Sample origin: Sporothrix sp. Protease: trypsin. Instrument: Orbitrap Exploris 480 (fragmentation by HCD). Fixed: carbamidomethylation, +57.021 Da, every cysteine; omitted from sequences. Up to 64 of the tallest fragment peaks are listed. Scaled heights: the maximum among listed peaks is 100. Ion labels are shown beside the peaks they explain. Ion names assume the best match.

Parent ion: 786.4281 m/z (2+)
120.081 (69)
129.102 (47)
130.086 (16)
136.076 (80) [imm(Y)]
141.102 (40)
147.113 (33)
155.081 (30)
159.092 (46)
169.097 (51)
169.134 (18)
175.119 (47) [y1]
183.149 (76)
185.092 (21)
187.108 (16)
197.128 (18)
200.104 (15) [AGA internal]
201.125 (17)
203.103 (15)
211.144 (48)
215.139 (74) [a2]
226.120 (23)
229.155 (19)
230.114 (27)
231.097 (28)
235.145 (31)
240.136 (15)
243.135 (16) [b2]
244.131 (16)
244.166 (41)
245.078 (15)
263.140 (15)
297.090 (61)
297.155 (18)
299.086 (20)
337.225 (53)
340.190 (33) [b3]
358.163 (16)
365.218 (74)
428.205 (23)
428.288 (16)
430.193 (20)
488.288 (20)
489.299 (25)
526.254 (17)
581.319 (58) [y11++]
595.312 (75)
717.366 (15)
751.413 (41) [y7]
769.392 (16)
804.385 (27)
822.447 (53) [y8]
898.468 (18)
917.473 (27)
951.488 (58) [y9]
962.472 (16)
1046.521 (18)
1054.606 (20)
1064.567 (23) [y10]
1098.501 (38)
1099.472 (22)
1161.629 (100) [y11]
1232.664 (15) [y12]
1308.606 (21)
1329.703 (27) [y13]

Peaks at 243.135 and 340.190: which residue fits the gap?
The match is proline (P): gap 97.055, residue mass 97.053.

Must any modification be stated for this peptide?
No reportable modification.

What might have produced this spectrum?
ELPAPLEAGAYATLR
Conf.: high